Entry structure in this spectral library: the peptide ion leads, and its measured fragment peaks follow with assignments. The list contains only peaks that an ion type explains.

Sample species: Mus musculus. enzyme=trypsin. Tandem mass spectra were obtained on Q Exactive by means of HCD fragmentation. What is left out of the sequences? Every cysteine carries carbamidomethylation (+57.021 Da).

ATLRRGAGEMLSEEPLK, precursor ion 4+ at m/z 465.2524
129.103:0.083 y(1)-H2O
130.087:0.067 y(1)-NH3
147.113:0.114 y(1)
155.081:0.023 b(2)-H2O
159.077:0.022 int(GE-CO)
173.093:0.041 b(2)
183.150:0.053 int(PL-CO)
187.072:0.022 int(GE)
189.088:0.039 int(SE-CO)
211.145:0.039 int(PL)
215.140:0.022 int(TL)
217.082:0.052 int(SE)
227.103:0.019 int(EP)
258.109:0.019 int(AGE)
260.198:0.046 y(2)
357.250:0.234 y(3)
392.233:0.021 b(8)²⁺
447.749:0.017 b(9)-H2O²⁺
448.246:0.021 b(9)-NH3²⁺
456.755:1.000 b(9)²⁺
460.746:0.018 precursor-H2O⁴⁺
460.999:0.019 precursor-NH3⁴⁺
468.283:0.097 y(4)-H2O
486.293:0.075 y(4)
513.267:0.017 b(10)-H2O²⁺
522.276:0.485 b(10)²⁺
578.818:0.127 b(11)²⁺
597.327:0.028 y(5)-H2O
613.328:0.078 b(12)-H2O²⁺
615.335:0.077 y(5)
622.334:0.044 b(12)²⁺
677.850:0.021 b(13)-H2O²⁺
678.350:0.023 b(13)-H2O²⁺+i
684.357:0.038 y(6)-H2O
686.856:0.058 b(13)²⁺
702.368:0.299 y(6)
742.372:0.031 b(14)-H2O²⁺
815.453:0.034 y(7)
895.475:0.018 b(9)-NH3
Conf.: 0.99

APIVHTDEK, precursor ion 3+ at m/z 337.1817
70.066:1.000 Imm-P
72.082:0.279 Imm-V
74.061:0.104 y(1)²⁺
84.045:0.200 Imm-E-H2O
84.082:0.399 Imm-K-NH3
86.097:0.518 Imm-L/I
88.040:0.040 Imm-D
102.056:0.076 Imm-E
110.072:0.280 Imm-H
129.103:0.395 y(1)-H2O
130.087:0.196 y(1)-NH3
141.102:0.158 a(2)
147.113:0.349 y(1)
169.097:0.064 b(2)
258.145:0.339 y(2)-H2O
276.156:0.272 y(2)
306.144:0.038 y(5)-H2O²⁺
310.213:0.035 int(PIV)
313.503:0.388 y(8)³⁺
315.148:0.124 y(5)²⁺
350.221:0.032 int(IVH)
354.142:0.104 int(HTD)
355.678:0.036 y(6)-H2O²⁺
364.684:0.087 y(6)²⁺
391.180:0.053 y(3)
421.224:0.114 y(7)²⁺
453.209:0.078 int(VHTD)
469.750:0.090 y(8)²⁺
483.186:0.037 int(HTDE)
492.232:0.146 y(4)
611.277:0.038 y(5)-H2O
629.291:0.168 y(5)
663.348:0.063 int(PIVHTD)
728.358:0.175 y(6)
841.437:0.031 y(7)
Conf.: 0.99

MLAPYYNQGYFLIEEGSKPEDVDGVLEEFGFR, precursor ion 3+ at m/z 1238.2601
261.124:0.304 int(PY)
316.170:0.297 b(3)
332.161:0.060 int(APY)
379.208:0.050 y(3)
413.221:0.034 b(4)
424.187:0.174 int(PYY)
495.222:0.043 int(APYY)
526.279:0.144 y(4)
538.230:0.125 int(PYYN)
576.286:0.037 b(5)
655.319:0.113 y(5)
666.288:0.152 int(PYYNQ)
711.356:0.033 a(6)
739.350:0.082 b(6)
784.362:0.081 y(6)
804.882:0.076 y(14)²⁺
868.930:0.083 y(15)²⁺
897.448:0.185 y(7)
912.446:0.036 y(16)²⁺
940.956:0.141 y(17)²⁺
981.453:0.047 b(8)
996.483:0.081 y(18)-H2O²⁺
996.965:0.036 y(18)-NH3²⁺
1005.475:0.121 y(18)²⁺
1053.538:0.570 y(9)
1061.494:0.047 y(19)-NH3²⁺
1070.001:0.221 y(19)²⁺
1126.540:0.176 y(20)²⁺
1133.206:0.991 y(29)³⁺
1156.885:0.380 y(30)³⁺
1168.563:0.152 y(10)
1173.539:0.065 a(10)
1183.083:0.154 y(21)²⁺
1201.543:0.044 b(10)
1256.625:0.254 y(22)²⁺
1267.632:0.233 y(11)
1338.155:0.118 y(23)²⁺
1366.661:0.565 y(24)²⁺
1382.668:0.085 y(12)
1422.183:0.134 y(25)-NH3²⁺
1430.686:0.173 y(25)²⁺
1461.694:0.033 b(12)
1479.189:0.060 y(26)-NH3²⁺
1487.715:0.490 y(26)²⁺
1511.706:0.033 y(13)
1569.248:0.411 y(27)²⁺
1608.759:1.000 y(14)
1650.779:0.141 y(28)²⁺
1690.290:0.033 y(29)-H2O²⁺
1690.802:0.082 y(29)-NH3²⁺
1699.308:0.618 y(29)²⁺
1734.821:0.136 y(30)²⁺
1880.914:0.091 y(17)
2009.958:0.055 y(18)
2139.010:0.079 y(19)
2252.067:0.032 y(20)
Conf.: 0.99

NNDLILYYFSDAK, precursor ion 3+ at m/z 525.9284
120.081:0.264 Imm-F
129.103:0.171 y(1)-H2O
130.087:0.027 y(1)-NH3
136.076:1.000 Imm-Y
147.113:0.075 y(1)
200.140:0.019 y(2)-H2O
201.124:0.074 y(2)-NH3
212.068:0.033 b(2)-NH3
218.151:0.181 y(2)
229.094:0.075 b(2)
229.117:0.015 int(DL)
283.144:0.074 int(YF-CO)
284.143:0.059 y(5)²⁺
299.140:0.070 int(YY-CO)
311.140:0.025 int(YF)
327.095:0.018 b(3)-NH3
327.134:0.030 int(YY)
332.128:0.019 int(FSD-H2O)
333.179:0.032 y(3)
342.204:0.020 int(DLI)
343.162:0.032 int(NDL)
344.121:0.188 b(3)
350.137:0.029 int(FSD)
420.209:0.176 y(4)
421.171:0.022 int(FSDA)
429.210:0.021 a(4)
440.179:0.064 b(4)-NH3
457.204:0.208 b(4)
542.293:0.023 a(5)
553.262:0.067 b(5)-NH3
567.280:0.329 y(5)
570.291:0.091 b(5)
666.349:0.022 b(6)-NH3
730.341:0.336 y(6)
893.409:0.130 y(7)
1006.490:0.024 y(8)
Conf.: 0.99